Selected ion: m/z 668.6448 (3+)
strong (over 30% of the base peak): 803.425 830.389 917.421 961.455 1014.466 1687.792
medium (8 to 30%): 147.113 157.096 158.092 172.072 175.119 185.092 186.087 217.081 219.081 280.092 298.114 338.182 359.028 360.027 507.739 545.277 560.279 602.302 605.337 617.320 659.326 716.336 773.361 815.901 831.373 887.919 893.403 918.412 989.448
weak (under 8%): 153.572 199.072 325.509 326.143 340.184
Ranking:
- SPSAQDTQSIASDGTPQGEK (highly likely, 90%)
PTMs: none | Calculated monoisotopic mass: 2002.9080 Da | Mass error: +2.3 ppm | Matched intensity: 15% | Protein match: E3 ubiquitin-protein ligase HUWE1 (HUWE1, Q7Z6Z7) | Position in protein: 3816-3835 | Termini: one end was not made by the enzyme | Order not shown by the fragments: S1-P2, S3-I10, D13-G14, T15-E19
Explained peaks: 147.11 [y1]; 157.10 [a2]; 185.09 [b2]; 659.33 [y6]; 831.37 [y8]; 918.41 [y9]; 989.45 [y10]

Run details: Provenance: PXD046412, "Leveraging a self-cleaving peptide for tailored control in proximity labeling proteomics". The analysed material came from Homo sapiens. Protease for the digest: trypsin. MS used: Q Exactive HF. The software merged each recognised isotope cluster into one peak at charge 1.